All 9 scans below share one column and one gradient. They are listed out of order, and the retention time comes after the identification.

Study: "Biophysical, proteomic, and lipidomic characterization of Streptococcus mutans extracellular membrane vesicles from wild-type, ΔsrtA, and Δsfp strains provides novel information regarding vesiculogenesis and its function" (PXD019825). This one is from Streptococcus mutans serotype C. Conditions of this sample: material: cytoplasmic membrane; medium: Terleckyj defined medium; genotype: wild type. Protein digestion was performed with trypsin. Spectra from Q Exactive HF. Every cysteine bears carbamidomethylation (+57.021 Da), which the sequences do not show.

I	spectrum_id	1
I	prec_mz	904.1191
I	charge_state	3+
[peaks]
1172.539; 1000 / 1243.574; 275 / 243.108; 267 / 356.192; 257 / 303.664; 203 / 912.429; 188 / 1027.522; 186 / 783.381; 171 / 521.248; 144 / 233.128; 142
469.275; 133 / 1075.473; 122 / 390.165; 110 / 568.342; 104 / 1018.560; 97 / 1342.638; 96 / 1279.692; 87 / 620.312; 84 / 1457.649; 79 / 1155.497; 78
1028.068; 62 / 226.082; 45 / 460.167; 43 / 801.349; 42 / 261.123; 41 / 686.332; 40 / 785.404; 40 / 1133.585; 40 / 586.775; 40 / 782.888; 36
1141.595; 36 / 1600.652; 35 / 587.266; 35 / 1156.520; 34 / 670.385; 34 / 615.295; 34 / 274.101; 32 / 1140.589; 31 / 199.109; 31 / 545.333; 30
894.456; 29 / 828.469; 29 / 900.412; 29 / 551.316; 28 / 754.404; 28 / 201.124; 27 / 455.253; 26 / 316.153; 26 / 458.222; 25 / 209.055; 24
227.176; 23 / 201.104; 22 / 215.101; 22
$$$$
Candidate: NQILVDATGDILDVAPYEYVSQMR
ID confidence: almost certain
Peak identities: 215.101 is int VD, 226.082 is b2-17, 227.176 is int IL, 233.128 is int PY-28, 243.108 is b2, 261.123 is int PY, 274.101 is int TGD, 356.192 is b3, 390.165 is int PYE, 469.275 is b4, 521.248 is y4, 551.316 is b5-17, 568.342 is b5, 586.775 is y9^2+, 620.312 is y5, 754.404 is b7, 783.381 is y6, 894.456 is b9-18, 912.429 is y7, 1075.473 is y8, 1140.589 is b11, 1141.595 is b11 isotope, 1155.497 is y9-17, 1172.539 is y9, 1243.574 is y10, 1342.638 is y11, 1457.649 is y12
Elution time: 128.6 minutes

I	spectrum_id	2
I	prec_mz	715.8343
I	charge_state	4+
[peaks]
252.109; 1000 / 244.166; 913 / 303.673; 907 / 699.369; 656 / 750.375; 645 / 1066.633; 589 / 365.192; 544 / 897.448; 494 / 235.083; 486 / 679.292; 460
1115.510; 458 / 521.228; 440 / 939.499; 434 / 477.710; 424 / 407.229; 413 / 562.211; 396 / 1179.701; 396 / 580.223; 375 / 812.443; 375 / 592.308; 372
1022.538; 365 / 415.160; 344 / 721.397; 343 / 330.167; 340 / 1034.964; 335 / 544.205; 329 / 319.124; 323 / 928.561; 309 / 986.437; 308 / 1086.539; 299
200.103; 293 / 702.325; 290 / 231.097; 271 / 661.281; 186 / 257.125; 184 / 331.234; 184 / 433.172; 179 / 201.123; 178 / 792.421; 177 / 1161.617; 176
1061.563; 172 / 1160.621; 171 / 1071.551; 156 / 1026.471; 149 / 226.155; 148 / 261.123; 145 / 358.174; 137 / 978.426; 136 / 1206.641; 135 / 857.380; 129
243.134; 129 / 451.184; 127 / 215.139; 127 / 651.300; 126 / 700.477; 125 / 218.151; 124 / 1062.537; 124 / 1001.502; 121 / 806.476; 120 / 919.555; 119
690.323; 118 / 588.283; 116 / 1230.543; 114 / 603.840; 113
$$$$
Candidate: EGYTEVIPPYMVNHDSMFGTGQYPK
ID confidence: highly likely
Peak identities: 226.155 is y2-18, 244.166 is y2, 330.167 is int TEV, 358.174 is int PPY, 407.229 is y3, 433.172 is b4-18, 451.184 is b4, 562.211 is b5-18, 580.223 is b5, 588.283 is int PPYMV, 592.308 is y5, 651.300 is a6, 661.281 is b6-18, 679.292 is b6, 690.323 is y18^3+, 702.325 is int PPYMVN, 750.375 is y7, 897.448 is y8, 986.437 is y17^2+, 1034.964 is y18^2+, 1115.510 is y10, 1230.543 is y11
Elution time: 91.9 minutes

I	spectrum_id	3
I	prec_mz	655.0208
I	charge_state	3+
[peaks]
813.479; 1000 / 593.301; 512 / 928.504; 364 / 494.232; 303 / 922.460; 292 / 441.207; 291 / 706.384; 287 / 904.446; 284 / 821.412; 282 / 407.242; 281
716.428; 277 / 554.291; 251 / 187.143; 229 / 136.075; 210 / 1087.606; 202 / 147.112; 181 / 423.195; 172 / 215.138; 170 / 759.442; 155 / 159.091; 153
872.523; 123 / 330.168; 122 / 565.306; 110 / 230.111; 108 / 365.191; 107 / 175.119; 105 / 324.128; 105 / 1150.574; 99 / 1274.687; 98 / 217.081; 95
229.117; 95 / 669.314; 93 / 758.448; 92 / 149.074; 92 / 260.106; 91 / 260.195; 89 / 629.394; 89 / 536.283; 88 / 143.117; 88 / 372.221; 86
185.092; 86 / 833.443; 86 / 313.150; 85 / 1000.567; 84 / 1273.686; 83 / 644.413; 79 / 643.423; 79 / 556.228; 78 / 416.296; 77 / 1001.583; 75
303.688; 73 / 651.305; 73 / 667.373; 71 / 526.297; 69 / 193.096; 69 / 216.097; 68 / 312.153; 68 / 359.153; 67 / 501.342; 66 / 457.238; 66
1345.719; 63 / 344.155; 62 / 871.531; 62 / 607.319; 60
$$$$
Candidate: AVGHEVIDTLDPSQQIIK
ID confidence: almost certain
Peak identities: 143.117 is a2, 147.112 is y1, 185.092 is int PS, 187.143 is y3^2+, 215.138 is int TL, 216.097 is int SQ, 217.081 is int DT, 229.117 is int EV, 260.195 is y2, 313.150 is int PSQ, 324.128 is int GHE, 344.155 is int SQQ, 365.191 is b4, 407.242 is y7^2+, 423.195 is int VGHE, 441.207 is int PSQQ, 457.238 is int SQQI, 494.232 is b5, 501.342 is y4, 554.291 is int PSQQI, 565.306 is a6, 593.301 is b6, 629.394 is y5, 667.373 is int PSQQII, 706.384 is b7, 716.428 is y6, 813.479 is y7, 821.412 is b8, 904.446 is b9-18, 922.460 is b9, 928.504 is y8, 1150.574 is b11
Elution time: 69.5 minutes

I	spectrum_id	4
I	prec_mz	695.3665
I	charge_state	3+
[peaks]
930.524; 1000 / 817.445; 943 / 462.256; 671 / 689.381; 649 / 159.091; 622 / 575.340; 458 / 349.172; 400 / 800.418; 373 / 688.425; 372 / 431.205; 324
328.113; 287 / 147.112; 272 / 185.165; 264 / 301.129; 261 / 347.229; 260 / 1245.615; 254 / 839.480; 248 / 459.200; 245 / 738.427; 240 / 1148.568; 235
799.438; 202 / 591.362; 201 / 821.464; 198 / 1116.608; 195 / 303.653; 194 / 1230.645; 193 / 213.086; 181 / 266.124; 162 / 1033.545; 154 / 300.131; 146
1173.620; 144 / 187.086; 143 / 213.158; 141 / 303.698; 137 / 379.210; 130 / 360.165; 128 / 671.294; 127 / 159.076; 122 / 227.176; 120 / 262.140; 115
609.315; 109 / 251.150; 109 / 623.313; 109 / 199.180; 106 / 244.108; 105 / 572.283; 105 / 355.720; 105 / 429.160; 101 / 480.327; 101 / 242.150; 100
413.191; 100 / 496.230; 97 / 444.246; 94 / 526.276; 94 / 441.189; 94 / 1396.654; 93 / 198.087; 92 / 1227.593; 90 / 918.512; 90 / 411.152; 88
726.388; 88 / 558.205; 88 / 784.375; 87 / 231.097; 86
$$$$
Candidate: IVIHQFTPDDTELILSDK
ID confidence: almost certain
Peak identities: 147.112 is y1, 185.165 is a2, 213.158 is b2, 262.140 is y2, 328.113 is int PDD, 349.172 is y3, 379.210 is int IHQ, 413.191 is int HQF, 429.160 is int TPDD, 444.246 is y4-18, 462.256 is y4, 526.276 is b9^2+, 558.205 is int PDDTE, 575.340 is y5, 591.362 is b5, 623.313 is y11^2+, 688.425 is y6, 738.427 is b6, 821.464 is b7-18, 839.480 is b7, 918.512 is y8, 1033.545 is y9, 1148.568 is y10, 1245.615 is y11
Elution time: 84.0 minutes

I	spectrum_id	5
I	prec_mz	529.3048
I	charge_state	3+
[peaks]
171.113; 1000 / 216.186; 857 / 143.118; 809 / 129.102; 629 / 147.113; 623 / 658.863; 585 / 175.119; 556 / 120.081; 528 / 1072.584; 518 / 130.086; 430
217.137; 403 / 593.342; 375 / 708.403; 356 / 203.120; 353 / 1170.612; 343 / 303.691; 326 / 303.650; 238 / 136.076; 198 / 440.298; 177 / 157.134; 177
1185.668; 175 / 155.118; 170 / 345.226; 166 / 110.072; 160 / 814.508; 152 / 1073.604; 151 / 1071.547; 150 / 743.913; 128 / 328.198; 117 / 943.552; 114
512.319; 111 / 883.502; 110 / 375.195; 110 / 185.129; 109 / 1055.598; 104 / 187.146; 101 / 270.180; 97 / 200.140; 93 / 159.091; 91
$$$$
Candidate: VAVMLEELRELGVK
ID confidence: almost certain
Peak identities: 129.102 is y1-18, 130.086 is y1-17, 143.118 is a2, 147.113 is y1, 171.113 is b2, 270.180 is b3, 512.319 is int LREL, 593.342 is y10^2+, 658.863 is y11^2+, 708.403 is y12^2+, 743.913 is y13^2+, 814.508 is y7, 943.552 is y8, 1072.584 is y9, 1170.612 is b10, 1185.668 is y10
Elution time: 90.3 minutes

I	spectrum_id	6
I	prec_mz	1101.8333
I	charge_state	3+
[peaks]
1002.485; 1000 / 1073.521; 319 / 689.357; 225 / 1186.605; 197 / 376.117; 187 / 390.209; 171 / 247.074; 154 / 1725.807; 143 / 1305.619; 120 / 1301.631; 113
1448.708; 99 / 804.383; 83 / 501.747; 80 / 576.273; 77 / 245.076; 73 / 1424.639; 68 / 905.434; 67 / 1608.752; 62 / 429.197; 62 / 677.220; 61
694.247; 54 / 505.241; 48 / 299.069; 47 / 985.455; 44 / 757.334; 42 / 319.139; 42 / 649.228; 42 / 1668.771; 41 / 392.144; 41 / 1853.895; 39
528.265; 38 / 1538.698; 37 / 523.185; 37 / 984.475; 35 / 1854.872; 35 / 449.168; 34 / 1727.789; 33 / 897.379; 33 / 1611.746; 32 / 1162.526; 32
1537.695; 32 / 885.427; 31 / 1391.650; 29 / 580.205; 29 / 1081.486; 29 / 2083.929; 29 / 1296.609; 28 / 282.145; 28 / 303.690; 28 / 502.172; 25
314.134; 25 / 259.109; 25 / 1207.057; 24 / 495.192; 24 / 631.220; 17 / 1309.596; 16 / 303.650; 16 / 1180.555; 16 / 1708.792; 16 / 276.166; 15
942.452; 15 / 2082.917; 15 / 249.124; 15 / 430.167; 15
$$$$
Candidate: MDEFGNPTTEVNDKGGYFDLAPTDLADNTR
ID confidence: almost certain
Peak identities: 245.076 is int DE, 247.074 is b2, 276.166 is y2, 314.134 is int PTD, 319.139 is int FGN, 376.117 is b3, 390.209 is y3, 392.144 is int DEF, 429.197 is int PTTE, 449.168 is int DEFG, 495.192 is a4, 501.747 is y9^2+, 505.241 is y4, 523.185 is b4, 528.265 is int PTTEV, 576.273 is y5, 580.205 is b5, 677.220 is b6-17, 689.357 is y6, 694.247 is b6, 804.383 is y7, 905.434 is y8, 984.475 is y9-18, 985.455 is y9-17, 1002.485 is y9, 1073.521 is y10, 1186.605 is y11, 1296.609 is y24-18^2+, 1301.631 is y12, 1305.619 is y24^2+, 1448.708 is y13, 1668.771 is y15, 1708.792 is y16-17, 1725.807 is y16, 1853.895 is y17
Elution time: 97.4 minutes

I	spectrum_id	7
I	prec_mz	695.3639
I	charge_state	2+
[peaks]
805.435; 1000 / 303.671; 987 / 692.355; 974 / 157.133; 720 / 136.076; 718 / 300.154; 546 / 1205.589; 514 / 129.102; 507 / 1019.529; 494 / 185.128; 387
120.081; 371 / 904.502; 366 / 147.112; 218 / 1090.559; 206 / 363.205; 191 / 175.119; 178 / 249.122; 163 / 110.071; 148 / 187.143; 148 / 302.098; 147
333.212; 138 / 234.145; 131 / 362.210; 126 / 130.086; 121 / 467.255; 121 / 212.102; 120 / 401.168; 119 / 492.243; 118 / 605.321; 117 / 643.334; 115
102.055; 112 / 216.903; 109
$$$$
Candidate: ALDADVISIETSR
ID confidence: almost certain
Peak identities: 102.055 is imm(E), 157.133 is a2, 175.119 is y1, 185.128 is b2, 300.154 is b3, 302.098 is int DAD, 401.168 is int DADV, 492.243 is y4, 605.321 is y5, 692.355 is y6, 805.435 is y7, 904.502 is y8, 1019.529 is y9, 1090.559 is y10, 1205.589 is y11
Elution time: 69.1 minutes

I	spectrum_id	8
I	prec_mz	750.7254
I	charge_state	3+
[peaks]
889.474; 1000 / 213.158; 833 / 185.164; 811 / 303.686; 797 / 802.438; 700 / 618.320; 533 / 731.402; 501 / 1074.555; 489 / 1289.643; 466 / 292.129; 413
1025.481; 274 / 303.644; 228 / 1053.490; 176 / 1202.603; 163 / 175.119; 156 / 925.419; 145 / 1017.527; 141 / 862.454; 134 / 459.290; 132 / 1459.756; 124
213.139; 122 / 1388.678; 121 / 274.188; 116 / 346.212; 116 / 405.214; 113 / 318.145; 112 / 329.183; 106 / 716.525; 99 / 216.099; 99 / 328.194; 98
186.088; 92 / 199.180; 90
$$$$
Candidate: VIVSTYQAVSGAGQSAINETVR
ID confidence: almost certain
Peak identities: 175.119 is y1, 185.164 is a2, 186.088 is int GQ, 213.158 is b2, 216.099 is int QS, 274.188 is y2, 292.129 is int YQ, 618.320 is y5, 731.402 is y6, 802.438 is y7, 862.454 is b8, 889.474 is y8, 1017.527 is y9, 1074.555 is y10, 1202.603 is y12, 1289.643 is y13, 1459.756 is y15
Elution time: 76.8 minutes

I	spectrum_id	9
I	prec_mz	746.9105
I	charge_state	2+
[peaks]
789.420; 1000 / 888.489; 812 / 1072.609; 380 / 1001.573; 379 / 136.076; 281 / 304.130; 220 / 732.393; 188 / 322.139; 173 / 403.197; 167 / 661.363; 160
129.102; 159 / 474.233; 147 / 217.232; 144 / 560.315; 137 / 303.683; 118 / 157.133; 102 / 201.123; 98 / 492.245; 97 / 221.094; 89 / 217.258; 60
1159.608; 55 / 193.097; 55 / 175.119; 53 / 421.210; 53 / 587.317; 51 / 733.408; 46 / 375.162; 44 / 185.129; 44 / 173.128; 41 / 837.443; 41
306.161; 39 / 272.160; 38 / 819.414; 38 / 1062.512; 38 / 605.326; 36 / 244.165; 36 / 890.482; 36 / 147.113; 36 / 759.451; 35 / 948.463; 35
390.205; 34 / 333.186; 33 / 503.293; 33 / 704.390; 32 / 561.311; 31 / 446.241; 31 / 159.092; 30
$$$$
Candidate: GYTVAIVGATGAVGTR
ID confidence: almost certain
Peak identities: 136.076 is imm(Y), 157.133 is int AI-28, 173.128 is int TV-28, 175.119 is y1, 185.129 is int AI, 193.097 is a2, 201.123 is int TV, 221.094 is b2, 272.160 is int TVA, 304.130 is b3-18, 322.139 is b3, 333.186 is y3, 403.197 is b4-18, 421.210 is b4, 474.233 is b5-18, 492.245 is b5, 503.293 is y5, 560.315 is y6, 587.317 is b6-18, 605.326 is b6, 661.363 is y7, 704.390 is b7, 732.393 is y8, 789.420 is y9, 888.489 is y10, 1001.573 is y11, 1072.609 is y12
Elution time: 62.8 minutes